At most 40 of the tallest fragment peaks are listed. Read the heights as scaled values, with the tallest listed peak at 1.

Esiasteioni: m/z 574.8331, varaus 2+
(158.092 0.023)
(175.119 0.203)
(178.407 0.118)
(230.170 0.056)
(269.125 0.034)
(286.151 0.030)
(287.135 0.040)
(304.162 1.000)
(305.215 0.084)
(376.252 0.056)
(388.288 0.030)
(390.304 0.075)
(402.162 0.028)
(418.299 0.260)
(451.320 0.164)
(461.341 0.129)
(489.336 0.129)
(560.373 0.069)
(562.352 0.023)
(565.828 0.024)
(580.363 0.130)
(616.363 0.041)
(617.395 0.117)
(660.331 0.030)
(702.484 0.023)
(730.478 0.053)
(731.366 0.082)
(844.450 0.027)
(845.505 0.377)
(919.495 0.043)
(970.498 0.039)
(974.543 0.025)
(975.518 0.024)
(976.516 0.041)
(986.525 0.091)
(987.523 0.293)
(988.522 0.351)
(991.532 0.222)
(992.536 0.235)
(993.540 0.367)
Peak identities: 158.092 is y1-NH3, 175.119 is y1, 286.151 is y2-H2O, 287.135 is y2-NH3, 304.162 is y2, 305.215 is intact tag, 390.304 is a1, 402.162 is y3-NH3, 418.299 is b1, 461.341 is a2, 489.336 is b2, 560.373 is b3, 565.828 is precursor-H2O 2+, 617.395 is b4, 660.331 is y6, 702.484 is a5, 730.478 is b5, 731.366 is y7, 845.505 is b6, 974.543 is b7
Rank 1: [TMTpro]-LAAGLDER
Estimated probability: 99%
Modifications: a TMTpro tag on the N-terminus | Precursor error: -0.5 ppm | Cleavages seen: 7 of 7 | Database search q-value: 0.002 | From protein: Voltage-dependent calcium channel beta subunit-associated regulatory protein (CBARP, Q8N350) | Location: 669-676 | Taxon: Homo sapiens | Observed mass: 1147.652 Da | Order taken from the database: none

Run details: organism=Homo sapiens. Sample conditions: strain: HCT116; material: cell lysate; extract: soluble fraction after 48-58 °C heat gradient; multiplexed treatments: water control, O-acetyl-ADP-ribose, ADP-ribose, nicotinamide, NAD, AMP (1 mM each). The proteins underwent trypsin digestion. Spectra were acquired by HCD fragmentation; the instrument was Orbitrap Fusion Lumos.